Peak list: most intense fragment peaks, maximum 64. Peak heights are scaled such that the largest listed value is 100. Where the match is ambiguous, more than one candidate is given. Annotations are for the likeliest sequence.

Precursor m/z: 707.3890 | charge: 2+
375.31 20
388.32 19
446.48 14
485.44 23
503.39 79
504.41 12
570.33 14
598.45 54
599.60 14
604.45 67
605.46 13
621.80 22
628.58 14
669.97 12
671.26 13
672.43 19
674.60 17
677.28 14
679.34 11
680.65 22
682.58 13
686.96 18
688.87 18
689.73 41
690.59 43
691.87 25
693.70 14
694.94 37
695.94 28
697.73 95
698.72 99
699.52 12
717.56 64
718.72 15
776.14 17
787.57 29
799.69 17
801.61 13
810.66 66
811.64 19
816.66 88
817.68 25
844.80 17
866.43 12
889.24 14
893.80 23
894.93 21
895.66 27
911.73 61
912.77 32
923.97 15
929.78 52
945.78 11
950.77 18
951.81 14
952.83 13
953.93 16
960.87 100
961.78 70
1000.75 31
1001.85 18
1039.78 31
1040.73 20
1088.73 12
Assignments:
mz,ion
375.31,y3
446.48,y4
503.39,y5
604.45,y6
717.56,y7
816.66,y8
929.78,y9
1000.75,y10
485.44,b5
598.45,b6
810.66,b8
911.73,b9
1039.78,b11
950.77,b10-H2O
698.72,p-H2O++
504.41,y5 isotope
599.60,b6 isotope
605.46,y6 isotope
718.72,y7 isotope
811.64,b8 isotope
817.68,y8 isotope
912.77,b9 isotope
951.81,b10-H2O isotope
1001.85,y10 isotope
1040.73,b11 isotope
Match: ADVQAIVLTGANNK, near certain
Molecular formula: C60H104N18O21 | Monoisotopic mass: 1412.7623 Da | Matched intensity: 50% | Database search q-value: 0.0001 | Source protein: Uncharacterized protein (SELMODRAFT_439712, D8R5A7) | Residues: 48-61 | Taxon: Selaginella moellendorffii | Precursor neutral mass: 1412.763 Da | Residues the ladder does not order: A1-Q4, N12-K14

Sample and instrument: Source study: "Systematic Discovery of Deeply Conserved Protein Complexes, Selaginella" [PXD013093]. organism=Selaginella moellendorffii. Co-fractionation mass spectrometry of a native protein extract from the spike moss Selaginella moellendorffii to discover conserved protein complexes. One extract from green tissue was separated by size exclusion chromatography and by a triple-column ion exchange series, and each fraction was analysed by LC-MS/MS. Experimental condition: run type: fraction series; material: green tissue; extract: native protein extract, size exclusion chromatography; fraction: SEC fraction 20. Digested with trypsin. Source instrument: Orbitrap Fusion Lumos. Expect fragment mass errors of up to 0.5 m/z.